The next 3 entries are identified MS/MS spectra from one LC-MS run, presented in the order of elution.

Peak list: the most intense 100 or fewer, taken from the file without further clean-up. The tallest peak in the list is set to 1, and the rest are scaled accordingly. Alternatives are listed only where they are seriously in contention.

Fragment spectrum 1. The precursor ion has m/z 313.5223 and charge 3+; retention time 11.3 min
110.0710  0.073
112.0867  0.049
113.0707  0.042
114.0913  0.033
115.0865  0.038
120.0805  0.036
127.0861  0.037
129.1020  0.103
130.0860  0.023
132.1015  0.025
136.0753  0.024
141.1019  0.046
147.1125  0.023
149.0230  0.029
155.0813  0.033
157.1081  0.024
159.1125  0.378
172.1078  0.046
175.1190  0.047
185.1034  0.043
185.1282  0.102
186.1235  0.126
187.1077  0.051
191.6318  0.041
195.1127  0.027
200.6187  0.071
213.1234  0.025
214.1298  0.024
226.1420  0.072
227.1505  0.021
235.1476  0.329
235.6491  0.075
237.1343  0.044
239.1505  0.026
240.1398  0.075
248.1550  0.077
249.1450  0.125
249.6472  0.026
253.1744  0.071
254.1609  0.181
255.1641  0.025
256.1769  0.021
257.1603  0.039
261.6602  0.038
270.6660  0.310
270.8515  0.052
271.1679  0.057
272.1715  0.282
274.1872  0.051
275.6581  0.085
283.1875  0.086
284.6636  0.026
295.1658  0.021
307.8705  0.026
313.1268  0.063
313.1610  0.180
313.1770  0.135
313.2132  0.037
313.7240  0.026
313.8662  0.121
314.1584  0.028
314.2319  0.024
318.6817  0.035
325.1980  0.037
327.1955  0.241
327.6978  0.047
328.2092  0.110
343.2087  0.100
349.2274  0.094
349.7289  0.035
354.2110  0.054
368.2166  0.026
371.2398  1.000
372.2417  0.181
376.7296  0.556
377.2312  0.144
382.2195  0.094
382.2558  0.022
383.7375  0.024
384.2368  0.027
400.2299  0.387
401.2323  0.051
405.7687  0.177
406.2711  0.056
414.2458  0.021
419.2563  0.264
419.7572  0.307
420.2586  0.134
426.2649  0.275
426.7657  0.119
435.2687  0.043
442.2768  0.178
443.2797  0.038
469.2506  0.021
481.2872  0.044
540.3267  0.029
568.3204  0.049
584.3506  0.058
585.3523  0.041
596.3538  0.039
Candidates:
- SVRVPRGPA - 99%
Formula: C40H71N15O11
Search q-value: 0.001
Fragment annotation: {"112.09": "immonium R-NH3", "159.11": "a2", "172.11": "b3(2+)", "187.11": "b2", "200.62": "y4(2+)", "249.15": "y5(2+)", "249.65": "y5(2+) M+1", "325.20": "b3-H2O", "343.21": "b3", "368.22": "b7-NH3(2+)", "376.73": "b7(2+)", "377.23": "b7(2+) M+1", "382.22": "y4-H2O", "400.23": "y4", "401.23": "y4 M+1", "426.26": "y8(2+)", "426.77": "y8(2+) M+1", "442.28": "b4", "443.28": "b4 M+1", "596.35": "y6"}

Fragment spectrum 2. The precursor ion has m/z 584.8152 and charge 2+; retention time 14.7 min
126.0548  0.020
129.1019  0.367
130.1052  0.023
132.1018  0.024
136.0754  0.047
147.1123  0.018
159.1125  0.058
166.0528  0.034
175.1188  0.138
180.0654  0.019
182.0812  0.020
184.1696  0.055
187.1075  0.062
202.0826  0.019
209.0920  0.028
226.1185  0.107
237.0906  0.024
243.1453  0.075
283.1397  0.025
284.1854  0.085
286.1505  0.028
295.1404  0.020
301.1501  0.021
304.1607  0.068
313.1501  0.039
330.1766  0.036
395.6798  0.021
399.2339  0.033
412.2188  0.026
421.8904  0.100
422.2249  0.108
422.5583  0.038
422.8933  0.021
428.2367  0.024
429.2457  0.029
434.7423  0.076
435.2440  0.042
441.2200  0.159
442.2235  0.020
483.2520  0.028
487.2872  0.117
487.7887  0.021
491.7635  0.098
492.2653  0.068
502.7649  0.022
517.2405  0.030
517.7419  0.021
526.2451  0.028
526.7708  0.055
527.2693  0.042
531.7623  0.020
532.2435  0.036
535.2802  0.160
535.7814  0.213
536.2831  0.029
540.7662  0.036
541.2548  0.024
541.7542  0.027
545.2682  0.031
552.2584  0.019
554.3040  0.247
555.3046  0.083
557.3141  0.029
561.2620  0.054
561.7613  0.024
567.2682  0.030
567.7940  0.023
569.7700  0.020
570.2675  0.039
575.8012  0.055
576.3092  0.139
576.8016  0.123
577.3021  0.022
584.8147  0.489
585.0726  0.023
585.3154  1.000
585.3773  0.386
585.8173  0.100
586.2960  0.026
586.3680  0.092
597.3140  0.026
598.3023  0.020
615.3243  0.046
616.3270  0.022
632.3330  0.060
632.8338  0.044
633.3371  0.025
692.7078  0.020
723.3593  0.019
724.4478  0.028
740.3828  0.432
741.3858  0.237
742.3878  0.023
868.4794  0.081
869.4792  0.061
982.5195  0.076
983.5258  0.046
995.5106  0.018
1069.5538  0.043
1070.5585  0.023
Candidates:
- VSNKWLHER - 99%
Formula: C52H81N17O14
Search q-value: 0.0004
Fragment annotation: {"159.11": "a2", "175.12": "y1", "187.11": "b2", "202.08": "int. SN", "243.15": "int. NK", "283.14": "b3-H2O", "286.15": "y2-H2O", "301.15": "b3", "304.16": "y2", "330.18": "int. SNK", "412.22": "b4-NH3", "429.25": "b4", "434.74": "y6(2+)", "435.24": "y6(2+) M+1", "441.22": "y3", "442.22": "y3 M+1", "483.25": "y7-NH3(2+)", "491.76": "y7(2+)", "492.27": "y7(2+) M+1", "526.77": "y8-NH3(2+)", "527.27": "y8-NH3(2+) M+1", "535.28": "y8(2+)", "535.78": "y8(2+) M+1", "536.28": "y8(2+) M+2", "554.30": "y4", "555.30": "y4 M+1", "584.81": "parent(2+)", "597.31": "b5-H2O", "598.30": "b5-NH3", "615.32": "b5", "616.33": "b5 M+1", "723.36": "y5-NH3", "740.38": "y5", "741.39": "y5 M+1", "742.39": "y5 M+2", "868.48": "y6", "869.48": "y6 M+1", "982.52": "y7", "983.53": "y7 M+1", "1069.55": "y8", "1070.56": "y8 M+1"}

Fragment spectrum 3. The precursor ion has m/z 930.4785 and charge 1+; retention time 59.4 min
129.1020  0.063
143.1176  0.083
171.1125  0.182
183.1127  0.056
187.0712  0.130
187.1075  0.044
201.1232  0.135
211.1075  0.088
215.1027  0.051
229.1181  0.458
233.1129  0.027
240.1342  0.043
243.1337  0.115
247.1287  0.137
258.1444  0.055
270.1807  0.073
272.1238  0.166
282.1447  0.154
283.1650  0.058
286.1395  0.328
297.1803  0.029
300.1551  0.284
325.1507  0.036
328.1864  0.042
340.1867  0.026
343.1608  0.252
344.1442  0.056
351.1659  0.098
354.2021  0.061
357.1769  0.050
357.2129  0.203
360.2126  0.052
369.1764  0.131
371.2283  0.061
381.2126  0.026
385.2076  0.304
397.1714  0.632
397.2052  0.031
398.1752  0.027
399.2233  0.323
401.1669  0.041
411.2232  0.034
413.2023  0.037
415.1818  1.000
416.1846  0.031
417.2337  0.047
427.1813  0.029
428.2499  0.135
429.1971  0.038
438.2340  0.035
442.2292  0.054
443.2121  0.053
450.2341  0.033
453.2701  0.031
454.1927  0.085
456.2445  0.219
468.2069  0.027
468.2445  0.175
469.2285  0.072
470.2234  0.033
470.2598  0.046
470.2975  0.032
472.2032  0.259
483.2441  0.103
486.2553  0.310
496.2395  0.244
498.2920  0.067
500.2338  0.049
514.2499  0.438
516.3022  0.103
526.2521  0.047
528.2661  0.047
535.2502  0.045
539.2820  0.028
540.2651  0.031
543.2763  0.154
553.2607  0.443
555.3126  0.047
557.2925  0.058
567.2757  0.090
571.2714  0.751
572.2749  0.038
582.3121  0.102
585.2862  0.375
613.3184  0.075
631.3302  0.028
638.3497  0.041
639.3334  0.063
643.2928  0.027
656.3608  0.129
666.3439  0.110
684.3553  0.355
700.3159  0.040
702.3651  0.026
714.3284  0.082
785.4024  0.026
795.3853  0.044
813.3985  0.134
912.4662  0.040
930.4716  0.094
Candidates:
- EVADVGIEV - 99%
Formula: C40H67N9O16
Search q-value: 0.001
Fragment annotation: {"143.12": "int. VA-CO", "171.11": "int. VA", "187.07": "int. AD", "187.11": "int. DV-CO", "201.12": "a2", "215.10": "int. DV", "229.12": "b2", "243.13": "int. IE", "247.13": "y2", "270.18": "int. VGI", "272.12": "int. DVG", "286.14": "int. VAD", "300.16": "b3", "343.16": "int. ADVG", "360.21": "y3", "385.21": "int. VADV", "397.17": "b4-H2O", "398.18": "b4-H2O M+1", "399.22": "y4-H2O", "415.18": "b4", "416.18": "b4 M+1", "417.23": "y4", "486.26": "a5", "496.24": "b5-H2O", "498.29": "y5-H2O", "514.25": "b5", "516.30": "y5", "543.28": "a6", "553.26": "b6-H2O", "571.27": "b6", "572.27": "b6 M+1", "613.32": "y6-H2O", "631.33": "y6", "656.36": "a7", "666.34": "b7-H2O", "684.36": "b7", "702.37": "y7", "785.40": "a8", "795.39": "b8-H2O", "813.40": "b8", "912.47": "parent-H2O", "930.47": "parent"}

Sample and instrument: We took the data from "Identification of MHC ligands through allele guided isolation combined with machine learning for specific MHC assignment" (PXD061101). This one is from Homo sapiens. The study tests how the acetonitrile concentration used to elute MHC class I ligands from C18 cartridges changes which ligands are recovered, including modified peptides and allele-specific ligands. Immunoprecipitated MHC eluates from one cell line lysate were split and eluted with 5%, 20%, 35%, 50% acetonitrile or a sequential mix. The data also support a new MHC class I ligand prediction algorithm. Digestion: none; peptides measured without protease treatment. Mass spectrometer: Q Exactive. Fragmentation method: HCD.